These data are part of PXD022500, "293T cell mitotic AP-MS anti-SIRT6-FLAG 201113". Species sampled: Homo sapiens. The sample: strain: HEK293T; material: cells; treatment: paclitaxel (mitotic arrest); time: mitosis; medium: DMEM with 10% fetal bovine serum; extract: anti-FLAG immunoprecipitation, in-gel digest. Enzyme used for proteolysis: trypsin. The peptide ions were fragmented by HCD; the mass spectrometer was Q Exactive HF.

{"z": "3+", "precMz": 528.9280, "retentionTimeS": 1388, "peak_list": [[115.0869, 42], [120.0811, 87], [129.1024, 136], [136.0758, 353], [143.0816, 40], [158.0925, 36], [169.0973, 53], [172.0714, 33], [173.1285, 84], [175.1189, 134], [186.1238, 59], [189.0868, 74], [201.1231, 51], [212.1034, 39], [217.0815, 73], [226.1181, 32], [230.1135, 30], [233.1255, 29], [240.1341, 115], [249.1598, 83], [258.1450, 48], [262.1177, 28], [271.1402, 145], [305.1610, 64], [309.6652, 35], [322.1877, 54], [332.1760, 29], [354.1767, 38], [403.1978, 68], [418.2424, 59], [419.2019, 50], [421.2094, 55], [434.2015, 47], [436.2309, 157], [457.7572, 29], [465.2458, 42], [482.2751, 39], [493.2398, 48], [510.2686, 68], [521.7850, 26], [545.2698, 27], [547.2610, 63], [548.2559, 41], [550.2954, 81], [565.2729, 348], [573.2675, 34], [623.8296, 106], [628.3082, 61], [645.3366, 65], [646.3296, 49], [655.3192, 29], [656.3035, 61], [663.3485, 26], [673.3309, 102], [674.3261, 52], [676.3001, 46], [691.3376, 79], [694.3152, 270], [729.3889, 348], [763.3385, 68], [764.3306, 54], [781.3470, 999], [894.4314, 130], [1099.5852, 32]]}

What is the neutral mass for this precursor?
1583.762 Da, which is the difference m/z − 1.00728 multiplied by 3.

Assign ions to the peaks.
mz,ion
175.1189,y1 +R
322.1877,y2 +F
436.2309,y3 +N
565.2729,y4 +E
694.3152,y5 +E
781.3470,y6 +S
894.4314,y7 +I
258.1450,b2 +EK
691.3376,b6
158.0925,y1-NH3
305.1610,y2-NH3
419.2019,y3-NH3
547.2610,y4-H2O
676.3001,y5-H2O
763.3385,y6-H2O
240.1341,b2-H2O
354.1767,b3-H2O
510.2686,b5-H2O
673.3309,b6-H2O
663.3485,a6
172.0714,int. NG
173.1285,int. IS-CO
189.0868,int. SE-CO
201.1231,int. IS
217.0815,int. SE
262.1177,int. NF
271.1402,int. NGV
434.2015,int. NGVY
120.0811,Imm-F
136.0758,Imm-Y

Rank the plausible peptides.
EKNGVYISEENFR (almost certain)